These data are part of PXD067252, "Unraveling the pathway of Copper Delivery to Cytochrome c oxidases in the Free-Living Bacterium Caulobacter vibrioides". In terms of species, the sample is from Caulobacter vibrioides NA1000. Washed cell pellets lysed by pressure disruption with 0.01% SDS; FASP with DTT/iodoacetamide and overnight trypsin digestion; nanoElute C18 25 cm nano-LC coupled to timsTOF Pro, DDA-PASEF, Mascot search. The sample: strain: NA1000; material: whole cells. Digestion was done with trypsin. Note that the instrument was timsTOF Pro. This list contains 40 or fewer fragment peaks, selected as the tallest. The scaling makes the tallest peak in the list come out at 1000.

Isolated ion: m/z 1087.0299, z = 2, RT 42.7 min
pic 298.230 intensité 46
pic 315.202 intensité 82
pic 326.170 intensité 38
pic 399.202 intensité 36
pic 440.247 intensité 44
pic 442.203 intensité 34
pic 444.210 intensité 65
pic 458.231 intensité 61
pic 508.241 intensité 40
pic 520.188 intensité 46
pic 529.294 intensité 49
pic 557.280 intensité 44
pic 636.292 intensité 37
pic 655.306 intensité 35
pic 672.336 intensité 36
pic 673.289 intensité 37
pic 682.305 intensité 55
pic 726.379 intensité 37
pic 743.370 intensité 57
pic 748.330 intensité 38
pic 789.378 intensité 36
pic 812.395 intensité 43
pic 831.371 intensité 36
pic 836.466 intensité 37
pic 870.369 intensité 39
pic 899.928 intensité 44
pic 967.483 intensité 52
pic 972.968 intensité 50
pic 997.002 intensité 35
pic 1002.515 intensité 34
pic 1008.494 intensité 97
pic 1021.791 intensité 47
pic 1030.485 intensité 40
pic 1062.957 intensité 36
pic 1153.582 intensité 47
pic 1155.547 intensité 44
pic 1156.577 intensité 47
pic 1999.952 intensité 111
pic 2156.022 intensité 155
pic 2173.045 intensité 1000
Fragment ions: [(1008.494, "y9"), (1155.547, "y10 +F"), (458.231, "b5"), (2173.045, "precursor")]
Possible sequences: {"ATGIDVNM(+15.99)SLFATNDELFAK": "60%"}
Precursor neutral mass: 2172.045 Da